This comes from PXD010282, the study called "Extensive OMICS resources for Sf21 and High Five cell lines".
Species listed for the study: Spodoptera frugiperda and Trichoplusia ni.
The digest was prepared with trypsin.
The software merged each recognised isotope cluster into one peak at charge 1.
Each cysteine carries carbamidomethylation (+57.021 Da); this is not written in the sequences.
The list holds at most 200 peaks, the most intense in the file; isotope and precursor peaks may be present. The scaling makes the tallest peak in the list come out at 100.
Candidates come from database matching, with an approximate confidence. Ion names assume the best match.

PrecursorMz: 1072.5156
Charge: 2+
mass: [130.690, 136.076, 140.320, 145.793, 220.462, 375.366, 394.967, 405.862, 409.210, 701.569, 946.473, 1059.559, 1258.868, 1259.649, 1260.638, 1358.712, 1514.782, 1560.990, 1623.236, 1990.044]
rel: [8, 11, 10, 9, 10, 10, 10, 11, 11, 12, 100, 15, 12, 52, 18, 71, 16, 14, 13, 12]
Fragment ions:
Y immonium 136.076
y8 946.473
y9 1059.559
y11 1259.649
y12 1358.712
y14 1514.782
Plausible peptides:
#1 ESYYSGVVAEIPNPVNSYR (0.90)
Elemental formula: C96H142N24O32 | Explained intensity: 62% | Backbone bonds with an ion: 5 of 18 | Source protein: Uncharacterized protein LOC113502290 isoform X1 (LOC113502290, A0A7E5WHH4) | Protein positions: 1530-1548 | Measured neutral mass: 2143.017 Da | Order not fixed by the main ion series: E1-S5, G6-V7, A9-E10, P12-R19